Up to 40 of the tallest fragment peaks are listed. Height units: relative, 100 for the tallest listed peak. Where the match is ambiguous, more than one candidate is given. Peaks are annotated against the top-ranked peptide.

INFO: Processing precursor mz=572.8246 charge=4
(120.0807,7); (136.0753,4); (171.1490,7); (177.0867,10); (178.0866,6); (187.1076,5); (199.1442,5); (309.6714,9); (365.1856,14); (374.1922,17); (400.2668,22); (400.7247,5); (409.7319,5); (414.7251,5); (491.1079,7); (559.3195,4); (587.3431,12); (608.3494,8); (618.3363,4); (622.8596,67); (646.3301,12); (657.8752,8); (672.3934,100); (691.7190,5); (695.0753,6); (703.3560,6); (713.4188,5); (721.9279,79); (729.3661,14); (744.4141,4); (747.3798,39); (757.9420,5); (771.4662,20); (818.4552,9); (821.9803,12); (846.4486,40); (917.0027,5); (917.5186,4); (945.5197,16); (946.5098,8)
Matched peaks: 400.2668 -> y3; 587.3431 -> y9++; 622.8596 -> y10++; 672.3934 -> y11++; 721.9279 -> y12++; 771.4662 -> y13++; 821.9803 -> y14++; 695.0753 -> y18+++; 646.3301 -> b5; 747.3798 -> b6; 374.1922 -> b6++; 846.4486 -> b7; 945.5197 -> b8; 713.4188 -> y12-NH3++; 729.3661 -> b6-H2O; 365.1856 -> b6-H2O++; 414.7251 -> b7-H2O++; 178.0866 -> a1; 618.3363 -> a5; 818.4552 -> a7; 917.5186 -> a8; 171.1490 -> VV-CO internal; 199.1442 -> VV internal; 120.0807 -> imm F; 136.0753 -> imm Y
Rank 1: (+42.01)-YNRGLTVVVAFRELVEPRK
Confidence: 90%
Mods: acetylation on the N-terminus | Molecular formula: C104H170N30O28 | Error: -4.7 ppm | Intensity explained: 85% | From protein: Farnesyl pyrophosphate synthase (FDPS, P14324) | Taxon: Homo sapiens

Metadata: The specimen is from Homo sapiens. The digesting enzyme was trypsin. Note that fragmentation was by HCD.